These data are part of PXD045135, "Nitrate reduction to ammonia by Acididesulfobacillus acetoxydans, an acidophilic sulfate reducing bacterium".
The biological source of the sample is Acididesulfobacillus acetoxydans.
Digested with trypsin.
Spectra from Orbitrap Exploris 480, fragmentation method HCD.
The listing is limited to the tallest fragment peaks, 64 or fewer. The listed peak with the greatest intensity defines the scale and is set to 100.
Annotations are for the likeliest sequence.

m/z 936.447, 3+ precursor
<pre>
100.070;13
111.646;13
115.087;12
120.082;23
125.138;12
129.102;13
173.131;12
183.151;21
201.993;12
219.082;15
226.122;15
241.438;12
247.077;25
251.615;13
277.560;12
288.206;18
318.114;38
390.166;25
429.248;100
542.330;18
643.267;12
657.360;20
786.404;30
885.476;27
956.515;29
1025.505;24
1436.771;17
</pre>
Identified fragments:
429.248,y4
542.330,y5 +L
657.360,y6 +D
786.404,y7 +E
885.476,y8 +V
956.515,y9 +A
1025.505,y17^2
247.077,b2 +DM
318.114,b3 +A
129.102,y1-H2O
643.267,b6-H2O
219.082,a2
226.122,int(PQ)
390.166,int(PEY)
120.082,imm F
Peptide matches: {"DMALTEPLPEYWEEFAVEDLPQGK": "90%"}
Molecular formula: C128H187N27O42S; Cleavages seen: 9 of 23; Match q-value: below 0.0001; Taxon: Acididesulfobacillus acetoxydans; Neutral mass: 2806.319 Da